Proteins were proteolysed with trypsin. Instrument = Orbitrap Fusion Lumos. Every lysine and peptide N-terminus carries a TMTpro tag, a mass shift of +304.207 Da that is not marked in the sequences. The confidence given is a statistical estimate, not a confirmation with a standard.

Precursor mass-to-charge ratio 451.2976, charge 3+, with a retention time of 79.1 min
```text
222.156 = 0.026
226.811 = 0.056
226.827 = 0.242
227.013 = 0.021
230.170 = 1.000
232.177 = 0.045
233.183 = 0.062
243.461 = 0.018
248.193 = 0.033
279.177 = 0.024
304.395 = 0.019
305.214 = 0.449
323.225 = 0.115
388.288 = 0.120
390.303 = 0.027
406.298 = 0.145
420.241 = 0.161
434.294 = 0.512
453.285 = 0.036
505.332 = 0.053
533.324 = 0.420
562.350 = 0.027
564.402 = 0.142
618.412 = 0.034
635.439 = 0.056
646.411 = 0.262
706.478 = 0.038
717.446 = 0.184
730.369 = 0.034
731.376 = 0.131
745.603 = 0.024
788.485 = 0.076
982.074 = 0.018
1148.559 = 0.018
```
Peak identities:
- 564.402: y2 +LK
- 635.439: y3 +A
- 706.478: y4 +A
- 420.241: b1 +D
- 533.324: b2 +L
- 646.411: b3 +I
- 717.446: b4 +A
- 788.485: b5 +A
- 434.294: y1-NH3
- 505.332: a2
- 618.412: a3
- 305.214: whole tag
Suggested sequence: DLIAALK, 98%
Chemical formula: C50[13C]14H112N10[15N]4O16 | Mass error: -1.6 ppm | Cleavages seen: 5 of 6 | Measured neutral mass: 1350.871 Da | Order not shown by the fragments: L6-K7